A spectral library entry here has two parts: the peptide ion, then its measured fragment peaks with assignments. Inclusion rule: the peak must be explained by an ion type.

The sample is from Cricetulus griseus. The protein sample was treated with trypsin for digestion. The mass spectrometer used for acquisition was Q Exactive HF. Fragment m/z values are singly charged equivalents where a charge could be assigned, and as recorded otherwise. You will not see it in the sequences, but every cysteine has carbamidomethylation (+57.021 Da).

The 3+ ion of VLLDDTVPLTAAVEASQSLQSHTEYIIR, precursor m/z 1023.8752
* 175.119 (30) <y1>
* 183.149 (16) <int PL-CO>
* 185.165 (67) <a2>
* 201.123 (13) <int TV>
* 211.144 (13) <int PL>
* 213.159 (57) <b2>
* 288.202 (13) <y2>
* 294.181 (24) <int PLT-H2O>
* 312.192 (27) <int PLT>
* 342.199 (14) <int LLD>
* 344.146 (23) <int LDD>
* 383.230 (18) <int PLTA>
* 401.287 (15) <y3>
* 431.175 (18) <int DDTV>
* 445.193 (13) <int LDDT>
* 454.266 (40) <int PLTAA>
* 457.228 (17) <int LLDD>
* 553.337 (20) <int PLTAAV>
* 564.352 (26) <y4>
* 639.332 (21) <b6-H2O>
* 657.342 (16) <b6>
* 693.394 (18) <y5>
* 794.440 (29) <y6>
* 931.493 (41) <y7>
* 1018.529 (70) <y8>
* 1146.589 (46) <y9>
* 1148.608 (17) <y21-H2O++>
* 1157.614 (44) <y21++>
* 1158.105 (69) <y21++ iso1>
* 1259.672 (30) <y10>
* 1346.701 (76) <y11>
* 1474.761 (41) <y12>
* 1561.792 (100) <y13>
* 1632.826 (75) <y14>
* 1744.835 (13) <y15-NH3>
* 1761.883 (44) <y15>
* 1762.872 (59) <y15 iso1>
* 1860.955 (20) <y16>
* 1931.990 (17) <y17>
* 2003.016 (16) <y18>
* 2104.052 (24) <y19>
* 2297.176 (27) <y21-NH3>
Estimated confidence: 0.99

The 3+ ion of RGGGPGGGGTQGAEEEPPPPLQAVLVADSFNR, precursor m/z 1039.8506
* 175.119 (9) <y1>
* 195.113 (4) <int PP>
* 227.102 (4) <int EP>
* 241.081 (4) <int EE-H2O>
* 242.150 (8) <int LQ>
* 259.092 (4) <int EE>
* 436.257 (4) <int PPLQ>
* 523.262 (25) <y4>
* 630.363 (4) <int PPPPLQ>
* 638.289 (6) <y5>
* 709.327 (15) <y6>
* 808.395 (12) <y7>
* 882.417 (10) <b11>
* 921.481 (17) <y8>
* 939.443 (6) <b12>
* 982.477 (3) <a13>
* 983.480 (3) <a13 iso1>
* 1010.479 (9) <b13>
* 1020.551 (10) <y9>
* 1091.582 (7) <y10>
* 1139.518 (12) <b14>
* 1219.648 (7) <y11>
* 1268.565 (8) <b15>
* 1369.610 (28) <a16>
* 1397.604 (69) <b16>
* 1429.777 (16) <y13>
* 1494.661 (3) <b17>
* 1526.835 (93) <y14>
* 1623.887 (56) <y15>
* 1720.938 (100) <y16>
Estimated confidence: 0.99

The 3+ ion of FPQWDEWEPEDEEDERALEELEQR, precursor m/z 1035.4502
* 159.092 (3) <Imm-W>
* 175.119 (9) <y1>
* 217.134 (6) <a2>
* 226.118 (18) <int PQ>
* 245.077 (4) <int DE>
* 245.129 (5) <b2>
* 286.149 (4) <y2-NH3>
* 303.177 (20) <y2>
* 355.175 (4) <b3-H2O>
* 373.188 (6) <b3>
* 413.147 (3) <int WDE-H2O>
* 431.154 (3) <int WDE>
* 527.224 (10) <int PQWD>
* 545.305 (6) <y4>
* 715.239 (6) <int PEDEED>
* 814.378 (3) <y13-H2O++>
* 916.468 (4) <y7>
* 987.508 (7) <y8>
* 1118.461 (3) <b8>
* 1143.611 (8) <y9>
* 1151.518 (15) <y18++>
* 1254.648 (3) <y10-H2O>
* 1272.654 (44) <y10>
* 1387.684 (5) <y11>
* 1421.608 (10) <y22-H2O++>
* 1516.730 (6) <y12>
* 1628.736 (4) <y13-NH3>
* 1645.768 (40) <y13>
* 1760.803 (12) <y14>
* 1889.841 (3) <y15>
* 1969.867 (5) <y16-NH3>
* 1986.890 (100) <y16>
* 2097.925 (18) <y17-H2O>
* 2115.927 (20) <y17>
* 2431.059 (36) <y19>
* 2528.053 (6) <y20-H2O>
* 2546.083 (35) <y20>
* 2714.145 (4) <y21-H2O>
* 2732.149 (51) <y21>
* 2842.206 (6) <y22-H2O>
* 2860.224 (5) <y22>
* 2957.279 (5) <y23>
Estimated confidence: 0.99

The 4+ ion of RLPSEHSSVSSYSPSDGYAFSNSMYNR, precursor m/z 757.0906
* 175.119 (23) <y1>
* 185.092 (8) <int PS>
* 282.107 (11) <int PSD-H2O>
* 289.159 (11) <y2>
* 300.118 (19) <int PSD>
* 357.139 (21) <int PSDG>
* 452.224 (25) <y3>
* 591.239 (7) <int PSDGYA>
* 670.295 (37) <y5>
* 720.379 (28) <b6>
* 767.313 (12) <y6-NH3>
* 784.339 (45) <y6>
* 807.406 (14) <b7>
* 854.344 (21) <y7-NH3>
* 871.371 (100) <y7>
* 876.431 (37) <b8-H2O>
* 894.442 (23) <b8>
* 965.516 (25) <a9>
* 975.499 (28) <b9-H2O>
* 993.509 (41) <b9>
* 1001.414 (18) <y8-NH3>
* 1018.440 (91) <y8>
* 1062.531 (26) <b10-H2O>
* 1072.446 (10) <y9-NH3>
* 1080.543 (25) <b10>
* 1089.477 (56) <y9>
* 1149.564 (38) <b11-H2O>
* 1167.572 (17) <b11>
* 1302.645 (10) <a12>
* 1312.625 (28) <b12-H2O>
* 1330.637 (17) <b12>
* 1399.660 (84) <b13-H2O>
* 1417.670 (68) <b13>
* 1716.790 (11) <b16>
* 1755.794 (18) <b17-H2O>
* 1773.803 (60) <b17>
* 2007.913 (8) <b19>
Estimated confidence: 0.99

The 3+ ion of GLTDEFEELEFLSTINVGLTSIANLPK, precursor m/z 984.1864
* 147.112 (10) <y1>
* 226.154 (12) <y2-H2O>
* 244.166 (48) <y2>
* 271.140 (12) <int NVG>
* 272.162 (14) <b3>
* 357.248 (12) <y3>
* 471.291 (20) <y4>
* 542.327 (31) <y5>
* 645.281 (10) <b6-H2O>
* 742.441 (23) <y7>
* 843.489 (51) <y8>
* 956.581 (12) <y9>
* 1013.596 (100) <y10>
* 1112.668 (11) <y11>
* 1163.497 (16) <b10>
* 1226.700 (40) <y12>
Estimated confidence: 0.90